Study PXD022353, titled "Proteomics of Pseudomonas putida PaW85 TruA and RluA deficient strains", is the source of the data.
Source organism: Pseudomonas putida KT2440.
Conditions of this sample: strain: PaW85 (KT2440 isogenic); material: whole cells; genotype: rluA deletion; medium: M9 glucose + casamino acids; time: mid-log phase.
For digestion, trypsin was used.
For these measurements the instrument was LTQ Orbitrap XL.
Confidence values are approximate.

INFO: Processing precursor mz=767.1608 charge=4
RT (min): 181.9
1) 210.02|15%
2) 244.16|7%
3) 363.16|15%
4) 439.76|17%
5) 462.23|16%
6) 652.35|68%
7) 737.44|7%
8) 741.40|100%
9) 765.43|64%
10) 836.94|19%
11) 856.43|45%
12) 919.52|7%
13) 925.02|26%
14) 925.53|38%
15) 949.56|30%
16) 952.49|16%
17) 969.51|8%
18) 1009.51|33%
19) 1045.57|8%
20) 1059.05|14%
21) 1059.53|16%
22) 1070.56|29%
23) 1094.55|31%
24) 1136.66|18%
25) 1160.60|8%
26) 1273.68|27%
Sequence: GRVGPGQILAVDTETGQILDTDAIDNRLK
Assignment confidence: good
Precursor mass error: -0.4 ppm | Share of listed intensity explained: 48% | Bonds covered: 9 of 28 | Species: Pseudomonas putida | Observed mass: 3064.614 Da | Residues the ladder does not order: G1-Q7, D12-E14, T15-I18, T21-K29
Fragment annotation:
b9(2+): 439.76
b7: 652.35
a8: 737.44
b8: 765.43
y15(2+): 836.94
b10: 949.56
y18(2+): 1009.51
y9: 1045.57
y19(2+): 1059.05
y20(2+): 1094.55
y10: 1160.60
y11: 1273.68